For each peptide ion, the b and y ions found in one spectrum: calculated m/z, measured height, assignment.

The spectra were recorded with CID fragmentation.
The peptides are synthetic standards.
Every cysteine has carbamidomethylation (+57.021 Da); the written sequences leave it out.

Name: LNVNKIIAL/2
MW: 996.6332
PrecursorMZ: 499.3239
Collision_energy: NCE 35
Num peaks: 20
203.139 44 y2
228.134 29 b2
285.174 2 b5(2+)
316.223 10 y3
327.203 15 b3
341.716 3 b6(2+)
385.760 13 y7(2+)
398.258 10 b7(2+)
429.307 8 y4
433.777 65 b8(2+)
441.246 29 b4
442.782 13 y8(2+)
557.402 8 y5
569.341 10 b5
671.445 31 y6
682.425 26 b6
770.513 45 y7
795.509 100 b7
866.546 58 b8
884.556 8 y8

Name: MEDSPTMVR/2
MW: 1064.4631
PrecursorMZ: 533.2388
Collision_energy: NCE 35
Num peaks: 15
175.119 2 y1
261.090 26 b2
274.187 4 y2
376.117 11 b3
405.228 2 y3
463.149 19 b4
467.719 2 y8(2+)
506.276 2 y4
603.328 40 y5
661.250 1 b6
690.360 21 y6
792.290 2 b7
805.387 100 y7
891.359 4 b8
934.430 15 y8

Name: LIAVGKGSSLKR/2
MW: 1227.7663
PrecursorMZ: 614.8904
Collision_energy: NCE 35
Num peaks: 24
175.119 3 y1
227.175 15 b2
298.213 23 b3
303.214 2 y2
388.243 4 y7(2+)
397.281 6 b4
416.754 16 y8(2+)
454.302 5 b5
466.288 33 y9(2+)
501.806 100 y10(2+)
503.330 6 y4
558.348 15 y11(2+)
582.397 27 b6
590.362 12 y5
639.419 6 b7
647.383 66 y6
726.451 3 b8
775.478 18 y7
813.483 2 b9
832.500 83 y8
926.567 4 b10
931.568 16 y9
1002.605 28 y10
1054.662 17 b11

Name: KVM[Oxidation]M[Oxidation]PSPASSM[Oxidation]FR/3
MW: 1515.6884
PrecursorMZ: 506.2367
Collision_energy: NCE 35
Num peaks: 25
175.119 2 y1
322.187 11 y2
353.667 100 b6(2+)
357.666 1 y6(2+)
375.206 5 b3
402.193 3 b7(2+)
406.192 59 y7(2+)
437.712 17 b8(2+)
449.708 3 y8(2+)
469.223 3 y3
481.228 10 b9(2+)
498.234 6 y9(2+)
522.241 7 b4
524.744 3 b10(2+)
556.255 7 y4
571.752 5 y10(2+)
598.261 10 b11(2+)
643.287 17 y5
645.270 4 y11(2+)
671.796 3 b12(2+)
694.804 10 y12(2+)
706.326 25 b6
714.324 4 y6
811.377 66 y7
874.416 2 b8